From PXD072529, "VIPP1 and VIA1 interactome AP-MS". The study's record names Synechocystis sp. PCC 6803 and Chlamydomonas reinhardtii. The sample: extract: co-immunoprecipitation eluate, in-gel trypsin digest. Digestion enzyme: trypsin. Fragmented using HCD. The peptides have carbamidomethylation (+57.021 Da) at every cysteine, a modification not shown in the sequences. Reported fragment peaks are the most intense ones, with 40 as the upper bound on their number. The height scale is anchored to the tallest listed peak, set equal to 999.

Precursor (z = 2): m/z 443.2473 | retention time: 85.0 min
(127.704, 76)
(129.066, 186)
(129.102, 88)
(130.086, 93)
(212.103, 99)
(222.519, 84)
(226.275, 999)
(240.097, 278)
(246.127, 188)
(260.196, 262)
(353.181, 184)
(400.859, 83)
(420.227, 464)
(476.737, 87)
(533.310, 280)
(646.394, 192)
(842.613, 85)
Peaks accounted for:
ion	m/z
y_2	260.20
y_3	420.23
y_4	533.31
y_5	646.39
b_2	240.10
b_3	353.18
y_1-H2O	129.10
y_1-NH3	130.09
a_2	212.10
Putative peptide: [Gln->pyro-Glu]-QQLLCLK 99%
Formula: C39H68N10O11S
Calculated monoisotopic mass: 884.4790 Da
Matched intensity: 52%
Backbone bonds with an ion: 4 of 6
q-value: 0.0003
Protein's organism: Chlamydomonas reinhardtii
Order not fixed by the main ion series: Q1-Q2, L6-K7